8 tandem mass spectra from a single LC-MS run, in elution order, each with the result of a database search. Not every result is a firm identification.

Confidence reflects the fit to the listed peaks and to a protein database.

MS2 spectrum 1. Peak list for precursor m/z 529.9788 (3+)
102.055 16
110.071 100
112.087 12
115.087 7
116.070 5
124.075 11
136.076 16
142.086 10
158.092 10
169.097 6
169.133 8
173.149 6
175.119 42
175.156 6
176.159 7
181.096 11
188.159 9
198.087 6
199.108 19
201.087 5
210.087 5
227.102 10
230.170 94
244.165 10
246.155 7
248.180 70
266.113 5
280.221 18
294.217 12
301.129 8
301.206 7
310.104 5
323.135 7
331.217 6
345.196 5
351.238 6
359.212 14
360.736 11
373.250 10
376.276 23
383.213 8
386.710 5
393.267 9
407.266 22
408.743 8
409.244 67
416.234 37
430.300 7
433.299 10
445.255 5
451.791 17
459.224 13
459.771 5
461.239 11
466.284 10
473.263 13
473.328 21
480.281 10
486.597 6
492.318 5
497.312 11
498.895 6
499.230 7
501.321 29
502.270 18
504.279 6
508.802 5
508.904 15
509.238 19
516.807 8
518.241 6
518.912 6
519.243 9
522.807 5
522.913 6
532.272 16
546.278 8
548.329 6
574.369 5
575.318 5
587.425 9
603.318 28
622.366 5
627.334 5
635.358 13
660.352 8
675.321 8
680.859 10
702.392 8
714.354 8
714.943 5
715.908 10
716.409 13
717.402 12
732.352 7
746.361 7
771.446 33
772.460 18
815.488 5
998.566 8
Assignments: 175.119 y1 +R | 445.255 y5 | 771.446 y8 +QVV | 622.366 y10++ +K(+229.16)N(+0.98) | 345.196 b1 +(+229.16)-D | 409.244 b3++ +K(+229.16)N(+0.98) | 522.807 b5++ +QV | 158.092 y1-NH3 | 112.087 imm(R-NH3) | 230.170 intact tag
Sequence: (+229.16)-DK(+229.16)N(+0.98)QVVAAAGR [25%]

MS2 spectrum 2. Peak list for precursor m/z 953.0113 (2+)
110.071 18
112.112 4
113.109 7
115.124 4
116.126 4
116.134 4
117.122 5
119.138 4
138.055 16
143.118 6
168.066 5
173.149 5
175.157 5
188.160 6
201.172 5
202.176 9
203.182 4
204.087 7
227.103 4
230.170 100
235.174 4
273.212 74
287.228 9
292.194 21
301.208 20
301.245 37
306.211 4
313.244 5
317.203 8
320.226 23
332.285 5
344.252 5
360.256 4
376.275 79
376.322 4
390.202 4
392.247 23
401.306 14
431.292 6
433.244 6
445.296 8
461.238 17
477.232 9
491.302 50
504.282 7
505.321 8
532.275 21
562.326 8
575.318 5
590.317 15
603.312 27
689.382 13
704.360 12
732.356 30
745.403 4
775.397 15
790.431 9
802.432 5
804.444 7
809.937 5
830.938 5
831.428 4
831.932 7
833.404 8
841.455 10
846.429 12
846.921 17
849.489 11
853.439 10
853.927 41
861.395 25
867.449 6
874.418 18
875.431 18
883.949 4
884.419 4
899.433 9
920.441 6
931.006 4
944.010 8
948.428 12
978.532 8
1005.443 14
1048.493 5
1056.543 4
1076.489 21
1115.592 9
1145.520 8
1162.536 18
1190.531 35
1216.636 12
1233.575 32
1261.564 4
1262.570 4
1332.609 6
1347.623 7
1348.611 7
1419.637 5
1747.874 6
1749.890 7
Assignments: 376.275 y1 +K(+229.16) | 505.321 y2 +E | 849.489 y6 | 978.532 y7 +E | 1115.592 y8 +H | 1216.636 y9 +T | 317.203 b1 +(+229.16)-S | 477.232 b2 +C(+57.02) | 590.317 b3 +L | 689.382 b4 +V | 790.431 b5 +T | 1056.543 b7 +HE | 562.326 a3 | 944.010 precursor-H2O++ | 110.071 imm(H) | 230.170 intact tag
Sequence: (+229.16)-SC(+57.02)LVTHEGSTVEK(+229.16) [99%]
Molecular formula: C75[13C]8H139N19[15N]2O27S
Calculated monoisotopic mass: 1904.0079 Da
Residues the ladder does not order: G8-V11

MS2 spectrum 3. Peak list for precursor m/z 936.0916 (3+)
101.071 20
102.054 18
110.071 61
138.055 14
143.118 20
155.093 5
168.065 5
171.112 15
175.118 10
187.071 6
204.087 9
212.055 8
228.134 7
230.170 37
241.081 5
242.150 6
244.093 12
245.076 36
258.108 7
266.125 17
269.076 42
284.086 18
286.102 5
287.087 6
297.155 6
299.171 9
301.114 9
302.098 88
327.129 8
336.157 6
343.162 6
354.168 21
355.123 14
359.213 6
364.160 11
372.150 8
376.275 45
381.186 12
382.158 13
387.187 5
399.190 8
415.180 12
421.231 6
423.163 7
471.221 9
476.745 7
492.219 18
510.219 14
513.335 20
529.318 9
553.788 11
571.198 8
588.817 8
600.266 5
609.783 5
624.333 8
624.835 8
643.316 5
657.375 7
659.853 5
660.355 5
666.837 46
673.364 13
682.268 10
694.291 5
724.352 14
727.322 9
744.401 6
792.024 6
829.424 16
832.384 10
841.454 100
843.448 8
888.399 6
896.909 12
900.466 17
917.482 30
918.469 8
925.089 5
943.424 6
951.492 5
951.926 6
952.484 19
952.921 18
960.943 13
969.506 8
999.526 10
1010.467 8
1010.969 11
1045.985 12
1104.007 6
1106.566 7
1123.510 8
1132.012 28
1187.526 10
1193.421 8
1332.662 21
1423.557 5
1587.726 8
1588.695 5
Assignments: 175.118 y1 +R | 643.316 y5 | 1193.421 y9 | 588.817 b8++ | 624.333 b9++ +A | 659.853 b10++ +A | 102.054 imm(E) | 110.071 imm(H) | 230.170 intact tag | 624.835 b9++ iso1 | 660.355 b10++ iso1
Sequence: (+229.16)-RHEAEPINAAVGHC(+57.02)C(+57.02)DDSYAFR picked at isotope +2 [20%] / (+229.16)-C(+57.02)WGQPEGPYAC(+57.02)PEC(+57.02)RELSPQR [20%]
Different peptides fit this precursor.

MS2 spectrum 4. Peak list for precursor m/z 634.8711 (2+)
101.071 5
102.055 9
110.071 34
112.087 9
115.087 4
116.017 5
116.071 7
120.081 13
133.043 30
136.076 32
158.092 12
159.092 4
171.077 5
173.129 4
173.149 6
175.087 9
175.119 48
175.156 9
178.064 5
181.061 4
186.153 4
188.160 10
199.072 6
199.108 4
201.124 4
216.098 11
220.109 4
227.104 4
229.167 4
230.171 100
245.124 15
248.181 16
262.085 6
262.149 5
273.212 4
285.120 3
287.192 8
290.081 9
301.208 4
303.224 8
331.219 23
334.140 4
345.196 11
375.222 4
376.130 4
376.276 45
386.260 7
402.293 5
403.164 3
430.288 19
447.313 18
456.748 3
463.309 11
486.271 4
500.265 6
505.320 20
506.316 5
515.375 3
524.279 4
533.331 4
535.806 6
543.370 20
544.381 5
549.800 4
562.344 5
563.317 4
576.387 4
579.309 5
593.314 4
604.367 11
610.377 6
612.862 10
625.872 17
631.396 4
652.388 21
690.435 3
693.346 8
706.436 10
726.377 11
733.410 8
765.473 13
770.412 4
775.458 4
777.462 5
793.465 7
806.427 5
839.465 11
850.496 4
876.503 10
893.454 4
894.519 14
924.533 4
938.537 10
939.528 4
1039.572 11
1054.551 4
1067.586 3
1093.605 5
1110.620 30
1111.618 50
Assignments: 376.276 y1 +K(+229.16) | 463.309 y2 +S | 576.387 y3 +I | 690.435 y4 +N | 777.462 y5 +S | 924.533 y6 +F | 345.196 b1 +(+229.16)-D | 693.346 b4 +FSN | 806.427 b5 +I | 893.454 b6 +S | 625.872 precursor-H2O++ | 120.081 imm(F) | 230.171 intact tag
Sequence: (+229.16)-DFSNISK(+229.16) [80%]

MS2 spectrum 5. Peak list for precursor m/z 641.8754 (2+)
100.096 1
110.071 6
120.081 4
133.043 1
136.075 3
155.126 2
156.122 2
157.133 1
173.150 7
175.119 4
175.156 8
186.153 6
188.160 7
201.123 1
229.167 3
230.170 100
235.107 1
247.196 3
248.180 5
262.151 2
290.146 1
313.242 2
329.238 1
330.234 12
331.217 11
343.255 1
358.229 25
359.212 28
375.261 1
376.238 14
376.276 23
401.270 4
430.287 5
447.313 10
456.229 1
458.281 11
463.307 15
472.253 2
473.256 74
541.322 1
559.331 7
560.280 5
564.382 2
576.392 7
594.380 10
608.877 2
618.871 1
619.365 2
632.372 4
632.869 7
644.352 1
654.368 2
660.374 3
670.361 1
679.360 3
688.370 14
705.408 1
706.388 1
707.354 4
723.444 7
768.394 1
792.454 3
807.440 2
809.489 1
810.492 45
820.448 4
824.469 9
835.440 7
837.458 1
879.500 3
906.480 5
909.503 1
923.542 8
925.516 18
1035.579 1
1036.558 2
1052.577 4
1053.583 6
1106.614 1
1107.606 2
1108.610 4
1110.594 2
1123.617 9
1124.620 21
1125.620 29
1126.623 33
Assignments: 376.276 y1 +K(+229.16) | 463.307 y2 +S | 576.392 y3 +L | 810.492 y5 +SF | 925.516 y6 +N(+0.98) | 358.229 b1 +(+229.16)-Q | 473.256 b2 +N(+0.98) | 707.354 b4 +SF | 820.448 b5 +L | 456.229 b2-NH3 | 330.234 a1 | 679.360 a4 | 632.869 precursor-H2O++ | 120.081 imm(F) | 230.170 intact tag
Sequence: (+229.16)-QN(+0.98)SFLSK(+229.16) [90%]
Molecular formula: C52[13C]8H97N11[15N]2O17
Calculated monoisotopic mass: 1281.7334 Da
Residues the ladder does not order: S3-F4
Likely co-fragmented peptide: (+229.16)-EVTEFAK(+229.16) (2+, m/z 641.38): 447.313 y2 | 458.281 b2 | 559.331 b3 | 594.380 y3 | 688.370 b4 | 824.469 y5 | 835.440 b5 | 906.480 b6 | 923.542 y6

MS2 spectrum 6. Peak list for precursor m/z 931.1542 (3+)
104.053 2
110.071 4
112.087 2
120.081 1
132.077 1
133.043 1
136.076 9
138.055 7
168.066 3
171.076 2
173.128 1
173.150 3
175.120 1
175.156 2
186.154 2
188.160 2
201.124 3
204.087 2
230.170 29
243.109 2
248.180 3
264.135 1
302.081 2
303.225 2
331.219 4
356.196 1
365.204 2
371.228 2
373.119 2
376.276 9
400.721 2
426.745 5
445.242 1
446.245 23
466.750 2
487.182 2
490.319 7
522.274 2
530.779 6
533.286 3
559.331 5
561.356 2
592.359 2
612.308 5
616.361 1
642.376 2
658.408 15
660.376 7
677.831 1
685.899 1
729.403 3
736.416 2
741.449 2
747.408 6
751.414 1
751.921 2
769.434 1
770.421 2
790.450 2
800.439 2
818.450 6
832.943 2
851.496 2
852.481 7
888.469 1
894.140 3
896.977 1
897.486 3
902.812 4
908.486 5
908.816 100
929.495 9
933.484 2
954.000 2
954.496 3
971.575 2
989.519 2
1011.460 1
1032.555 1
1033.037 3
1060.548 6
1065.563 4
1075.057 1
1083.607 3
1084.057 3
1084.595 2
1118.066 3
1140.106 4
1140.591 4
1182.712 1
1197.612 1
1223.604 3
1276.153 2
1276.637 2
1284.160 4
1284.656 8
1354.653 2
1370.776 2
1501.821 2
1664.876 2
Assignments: 376.276 y1 +K(+229.16) | 490.319 y2 +N | 561.356 y3 +A | 658.408 y4 +P | 331.219 b1 +(+229.16)-T | 446.245 b2 +D | 559.331 b3 +L | 660.376 b4 +T | 747.408 b5 +S | 818.450 b6 +A | 1060.548 b8 +NQ | 1223.604 b9 +Y | 1354.653 b10 +M | 741.449 y5-CH4SO | 1182.712 y9-CH4SO | 1501.821 y12-CH4SO | 729.403 b5-H2O | 800.439 b6-H2O | 303.225 a1 | 790.450 a6 | 1032.555 a8 | 908.816 precursor-CH4SO+++ | 104.053 imm(M) | 136.076 imm(Y) | 230.170 intact tag
Sequence: (+229.16)-TDLTSANQYMSTVTIQM(+15.99)PANK(+229.16) picked at isotope +3 [98%]
Molecular formula: C113[13C]8H200N28[15N]2O40S2
Calculated monoisotopic mass: 2787.4189 Da
Residues the ladder does not order: N7-Q8, S11-M17

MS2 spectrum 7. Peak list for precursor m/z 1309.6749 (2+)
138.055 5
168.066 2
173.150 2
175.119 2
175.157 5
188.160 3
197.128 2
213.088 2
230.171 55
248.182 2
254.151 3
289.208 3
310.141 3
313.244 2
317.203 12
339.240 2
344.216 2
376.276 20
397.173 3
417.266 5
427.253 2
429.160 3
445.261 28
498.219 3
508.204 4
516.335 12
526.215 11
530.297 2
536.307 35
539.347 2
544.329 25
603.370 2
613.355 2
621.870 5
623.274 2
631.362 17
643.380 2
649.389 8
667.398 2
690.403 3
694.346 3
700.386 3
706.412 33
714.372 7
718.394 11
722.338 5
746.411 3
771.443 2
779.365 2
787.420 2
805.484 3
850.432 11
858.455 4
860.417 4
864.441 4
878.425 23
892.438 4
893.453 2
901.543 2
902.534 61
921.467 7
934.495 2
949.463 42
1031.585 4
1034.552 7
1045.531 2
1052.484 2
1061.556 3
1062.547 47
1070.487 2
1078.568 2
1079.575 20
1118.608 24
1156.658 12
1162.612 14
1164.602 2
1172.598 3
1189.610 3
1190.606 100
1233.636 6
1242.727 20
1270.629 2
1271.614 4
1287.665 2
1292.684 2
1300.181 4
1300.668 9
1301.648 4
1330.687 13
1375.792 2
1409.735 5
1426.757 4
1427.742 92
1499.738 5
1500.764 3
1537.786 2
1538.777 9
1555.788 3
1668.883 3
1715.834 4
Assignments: 376.276 y1 +K(+229.16) | 536.307 y2 +C(+57.02) | 649.389 y3 +I | 706.412 y4 +G | 805.484 y5 +V | 902.534 y6 +P | 1031.585 y7 +E | 1118.608 y8 +S | 1233.636 y9 +D | 1330.687 y10 +P | 1427.742 y11 +P | 714.372 y11++ | 1555.788 y12 +Q | 1668.883 y13 +L | 317.203 b1 +(+229.16)-S | 445.261 b2 +Q | 544.329 b3 +V | 631.362 b4 +S | 718.394 b5 +S | 878.425 b6 +C(+57.02) | 949.463 b7 +A | 1062.547 b8 +L | 1190.606 b9 +Q | 1287.665 b10 +P | 1499.738 b12 +PD | 1409.735 y11-H2O | 1537.786 y12-H2O | 1538.777 y12-NH3 | 427.253 b2-H2O | 613.355 b4-H2O | 700.386 b5-H2O | 860.417 b6-H2O | 1172.598 b9-H2O | 1270.629 b10-NH3 | 289.208 a1 | 417.266 a2 | 516.335 a3 | 603.370 a4 | 690.403 a5 | 850.432 a6 | 921.467 a7 | 1034.552 a8 | 1162.612 a9 | 1300.668 precursor-NH3++ | 197.128 internal-PV | 213.088 internal-PD | 254.151 internal-PVG | 310.141 internal-PPD | 397.173 internal-PPDS | 429.160 internal-PDSE | 526.215 internal-PPDSE | 230.171 intact tag
Sequence: (+229.16)-SQVSSC(+57.02)ALQPPDSEPVGIC(+57.02)K(+229.16) picked at isotope +1 [99%]
Molecular formula: C105[13C]8H187N27[15N]2O37S2
Calculated monoisotopic mass: 2616.3293 Da
Residues the ladder does not order: none

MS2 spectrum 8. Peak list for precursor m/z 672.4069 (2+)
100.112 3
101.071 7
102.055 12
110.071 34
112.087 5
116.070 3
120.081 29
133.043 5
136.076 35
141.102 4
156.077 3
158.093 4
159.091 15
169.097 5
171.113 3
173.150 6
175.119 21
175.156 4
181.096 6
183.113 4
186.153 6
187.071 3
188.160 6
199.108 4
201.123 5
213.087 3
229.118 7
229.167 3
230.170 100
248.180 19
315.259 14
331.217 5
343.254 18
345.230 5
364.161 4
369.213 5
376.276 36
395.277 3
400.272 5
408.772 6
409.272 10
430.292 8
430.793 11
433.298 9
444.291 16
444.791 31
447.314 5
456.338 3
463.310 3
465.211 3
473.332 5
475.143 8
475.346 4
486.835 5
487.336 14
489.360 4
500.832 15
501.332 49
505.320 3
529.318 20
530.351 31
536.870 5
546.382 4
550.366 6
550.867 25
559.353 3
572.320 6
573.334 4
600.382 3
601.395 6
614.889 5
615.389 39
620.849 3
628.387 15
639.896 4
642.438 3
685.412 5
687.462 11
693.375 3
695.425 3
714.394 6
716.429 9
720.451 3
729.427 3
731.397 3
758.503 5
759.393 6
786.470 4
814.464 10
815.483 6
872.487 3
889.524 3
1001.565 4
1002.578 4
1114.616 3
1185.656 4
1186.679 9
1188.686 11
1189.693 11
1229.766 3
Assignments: 376.276 y1 +K(+229.16) | 433.298 y2 +G | 530.351 y3 +P | 716.429 y4 +W | 1001.565 y7 +GEV | 343.254 b1 +(+229.16)-I | 400.272 b2 +G | 529.318 b3 +E | 628.387 b4 +V | 814.464 b5 +W | 315.259 a1 | 786.470 a5 | 102.055 imm(E) | 159.091 imm(W) | 230.170 intact tag
Sequence: (+229.16)-IGEVWPGK(+229.16) [99%]
Molecular formula: C58[13C]8H104N12[15N]2O15
Calculated monoisotopic mass: 1342.8015 Da
Residues the ladder does not order: none

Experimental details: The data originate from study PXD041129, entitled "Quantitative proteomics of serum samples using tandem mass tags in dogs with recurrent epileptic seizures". Sample origin: Canis lupus. Sample conditions: material: serum. Protease used: trypsin. The mass spectrometer was Q Exactive.